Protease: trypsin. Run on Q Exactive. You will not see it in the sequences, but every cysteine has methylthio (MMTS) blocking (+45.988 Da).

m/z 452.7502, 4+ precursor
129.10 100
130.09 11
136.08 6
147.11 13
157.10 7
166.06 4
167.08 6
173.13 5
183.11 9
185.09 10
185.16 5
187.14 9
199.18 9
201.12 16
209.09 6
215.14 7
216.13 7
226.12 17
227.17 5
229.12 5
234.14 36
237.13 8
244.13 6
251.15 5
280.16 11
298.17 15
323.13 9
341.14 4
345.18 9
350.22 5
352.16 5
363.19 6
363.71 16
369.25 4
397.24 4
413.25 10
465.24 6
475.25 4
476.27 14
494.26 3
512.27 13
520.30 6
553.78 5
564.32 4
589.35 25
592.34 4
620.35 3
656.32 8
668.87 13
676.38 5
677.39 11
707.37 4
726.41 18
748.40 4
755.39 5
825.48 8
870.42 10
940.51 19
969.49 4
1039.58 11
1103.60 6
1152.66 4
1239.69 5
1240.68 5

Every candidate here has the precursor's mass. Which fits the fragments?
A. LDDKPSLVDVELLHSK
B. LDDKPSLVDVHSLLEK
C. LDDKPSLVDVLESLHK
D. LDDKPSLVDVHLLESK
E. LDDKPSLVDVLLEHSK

Which one? D, LDDKPSLVDVHLLESK. The matched b and y ions number 15 for A, 15 for B, 14 for C, 18 for D and 15 for E.

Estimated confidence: very high, 99%
Annotation:
129.10	y(1)-H2O
234.14	y(2)
589.35	y(5)
940.51	y(8)
726.41	y(6)
363.71	y(6)^2
201.12	a(2)
298.17	internal-PSL
476.27	y(4)
147.11	y(1)
668.87	y(12)^2
512.27	internal-PSLVD
1039.58	y(9)
280.16	internal-PSL-H2O
130.09	y(1)-NH3
413.25	y(7)^2
185.09	internal-PS
199.18	internal-LL-CO
345.18	y(3)-H2O
825.48	y(7)
656.32	b(6)
237.13	internal-VH
216.13	y(2)-H2O
157.10	internal-PS-CO
167.08	internal-PS-H2O
244.13	internal-DK
520.30	y(9)^2
363.19	y(3)
465.24	internal-DVHL
352.16	internal-DVH
229.12	b(2)
1240.68	y(11) 13C
1239.69	y(11)
350.22	internal-VHL
251.15	internal-HL
227.17	internal-LL
1152.66	y(10)
397.24	internal-PSLV
620.35	y(11)^2